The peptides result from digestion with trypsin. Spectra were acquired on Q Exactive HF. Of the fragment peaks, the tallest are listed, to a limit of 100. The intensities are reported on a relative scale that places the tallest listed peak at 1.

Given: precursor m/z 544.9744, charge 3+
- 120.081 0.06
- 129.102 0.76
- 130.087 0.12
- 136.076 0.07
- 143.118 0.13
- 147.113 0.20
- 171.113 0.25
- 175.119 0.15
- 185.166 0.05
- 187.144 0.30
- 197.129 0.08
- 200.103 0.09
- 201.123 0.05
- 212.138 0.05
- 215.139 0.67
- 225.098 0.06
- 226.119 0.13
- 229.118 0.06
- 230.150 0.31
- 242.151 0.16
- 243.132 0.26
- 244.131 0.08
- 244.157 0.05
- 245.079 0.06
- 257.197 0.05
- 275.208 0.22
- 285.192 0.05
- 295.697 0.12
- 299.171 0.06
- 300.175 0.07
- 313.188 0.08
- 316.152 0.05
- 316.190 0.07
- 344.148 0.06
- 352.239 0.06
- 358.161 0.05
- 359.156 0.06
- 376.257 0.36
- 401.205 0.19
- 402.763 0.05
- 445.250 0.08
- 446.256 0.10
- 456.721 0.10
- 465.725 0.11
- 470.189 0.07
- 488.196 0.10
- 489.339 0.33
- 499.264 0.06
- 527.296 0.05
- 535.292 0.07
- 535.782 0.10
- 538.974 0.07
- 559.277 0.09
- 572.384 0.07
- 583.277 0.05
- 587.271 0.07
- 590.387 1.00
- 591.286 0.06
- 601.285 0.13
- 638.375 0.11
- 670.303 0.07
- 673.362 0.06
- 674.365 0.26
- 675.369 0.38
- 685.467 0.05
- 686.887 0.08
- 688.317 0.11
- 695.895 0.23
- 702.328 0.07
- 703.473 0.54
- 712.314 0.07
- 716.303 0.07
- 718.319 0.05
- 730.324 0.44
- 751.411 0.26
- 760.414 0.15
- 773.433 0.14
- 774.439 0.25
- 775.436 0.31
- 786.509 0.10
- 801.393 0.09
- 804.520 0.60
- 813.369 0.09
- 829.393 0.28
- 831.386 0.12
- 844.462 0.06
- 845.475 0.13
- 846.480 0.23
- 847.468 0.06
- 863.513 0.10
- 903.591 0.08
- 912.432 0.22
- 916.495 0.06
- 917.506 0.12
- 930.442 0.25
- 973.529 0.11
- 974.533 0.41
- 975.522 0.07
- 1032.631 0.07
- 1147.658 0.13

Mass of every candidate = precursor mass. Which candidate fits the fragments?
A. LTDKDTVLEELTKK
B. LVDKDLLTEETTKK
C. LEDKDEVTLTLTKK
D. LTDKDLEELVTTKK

Final answer: C, LEDKDEVTLTLTKK.

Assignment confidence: 99%
Peak annotations: [(147.113, "y1"), (275.208, "y2"), (376.257, "y3"), (489.339, "y4"), (590.387, "y5"), (295.697, "y5^2"), (703.473, "y6"), (352.239, "y6^2"), (804.520, "y7"), (402.763, "y7^2"), (903.591, "y8"), (1032.631, "y9"), (1147.658, "y10"), (638.375, "y11^2"), (695.895, "y12^2"), (760.414, "y13^2"), (243.132, "b2"), (358.161, "b3"), (601.285, "b5"), (730.324, "b6"), (829.393, "b7"), (930.442, "b8"), (465.725, "b8^2"), (129.102, "y1-H2O"), (130.087, "y1-NH3"), (257.197, "y2-H2O"), (685.467, "y6-H2O"), (786.509, "y7-H2O"), (686.887, "y12-H2O^2"), (751.411, "y13-H2O^2"), (583.277, "b5-H2O"), (712.314, "b6-H2O"), (912.432, "b8-H2O"), (456.721, "b8-H2O^2"), (215.139, "a2"), (702.328, "a6"), (538.974, "p-H2O^3"), (201.123, "internal VT"), (212.138, "internal TK-H2O"), (229.118, "internal EV"), (230.150, "internal TK"), (244.131, "internal DK"), (245.079, "internal ED"), (316.190, "internal TLT"), (344.148, "internal DEV"), (359.156, "internal DKD"), (488.196, "internal EDKD")]